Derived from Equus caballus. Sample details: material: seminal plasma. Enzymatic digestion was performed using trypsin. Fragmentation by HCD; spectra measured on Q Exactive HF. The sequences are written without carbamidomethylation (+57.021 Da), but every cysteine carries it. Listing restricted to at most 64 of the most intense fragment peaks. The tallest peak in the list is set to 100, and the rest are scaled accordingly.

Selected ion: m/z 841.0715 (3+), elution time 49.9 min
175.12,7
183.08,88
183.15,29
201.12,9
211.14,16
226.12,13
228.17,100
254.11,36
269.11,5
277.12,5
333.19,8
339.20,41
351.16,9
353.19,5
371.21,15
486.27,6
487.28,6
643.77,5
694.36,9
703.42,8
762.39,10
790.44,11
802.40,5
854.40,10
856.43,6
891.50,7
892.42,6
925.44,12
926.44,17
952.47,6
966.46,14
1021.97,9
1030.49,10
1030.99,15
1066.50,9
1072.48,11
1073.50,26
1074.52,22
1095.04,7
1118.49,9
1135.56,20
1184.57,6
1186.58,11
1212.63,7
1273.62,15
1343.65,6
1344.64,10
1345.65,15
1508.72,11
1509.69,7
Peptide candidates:
1. (+27.99)-GPAPLQFFEYASIFACSHVHSK	0.40
2. none of these	0.60
Annotated peaks:
- b2, 183.08
- a3, 226.12
- b3, 254.11
- internal PLQ, 339.20
- b4, 351.16
- y3-H2O, 353.19
- y3, 371.21
- internal PLQF, 486.27
- y6, 694.36
- internal PLQFFE, 762.39
- y7, 854.40
- y8, 925.44
- y9, 1072.48
- y12, 1343.65